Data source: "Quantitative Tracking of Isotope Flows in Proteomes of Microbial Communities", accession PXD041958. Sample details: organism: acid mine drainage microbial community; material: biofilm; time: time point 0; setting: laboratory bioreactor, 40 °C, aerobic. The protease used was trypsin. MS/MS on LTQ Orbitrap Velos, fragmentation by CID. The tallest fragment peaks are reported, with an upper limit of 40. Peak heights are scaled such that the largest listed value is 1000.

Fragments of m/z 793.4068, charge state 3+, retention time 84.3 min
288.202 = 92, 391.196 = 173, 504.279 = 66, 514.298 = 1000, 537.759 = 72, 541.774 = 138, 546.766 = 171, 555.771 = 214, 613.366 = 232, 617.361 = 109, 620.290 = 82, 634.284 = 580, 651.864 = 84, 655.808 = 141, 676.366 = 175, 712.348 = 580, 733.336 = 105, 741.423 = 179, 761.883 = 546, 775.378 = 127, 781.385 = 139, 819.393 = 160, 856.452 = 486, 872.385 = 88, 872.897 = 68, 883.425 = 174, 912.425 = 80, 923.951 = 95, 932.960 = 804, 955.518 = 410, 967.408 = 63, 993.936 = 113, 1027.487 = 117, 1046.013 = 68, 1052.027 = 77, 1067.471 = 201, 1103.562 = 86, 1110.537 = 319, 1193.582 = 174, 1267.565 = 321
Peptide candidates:
1. FKEMKDFTPDAIVDQVPELR, 0.99
PTMs: none
Formula: C107H168N26O33S
Precursor error: -0.1 ppm
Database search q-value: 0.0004
Precursor neutral mass: 2377.199 Da
Order taken from the database: F1-K2, E3-T8, P9-D10, P17-E18, L19-R20
Marked peaks: 288.202 y2, 391.196 internal KDF, 514.298 y4, 613.366 y5, 620.290 b10²⁺, 655.808 b11²⁺, 676.366 y12²⁺, 712.348 b12²⁺, 741.423 y6, 761.883 b13²⁺, 819.393 b14²⁺, 856.452 y7, 883.425 b15²⁺, 923.951 b16-H2O²⁺, 932.960 b16²⁺, 955.518 y8, 1027.487 b8, 1046.013 b18²⁺, 1052.027 y18²⁺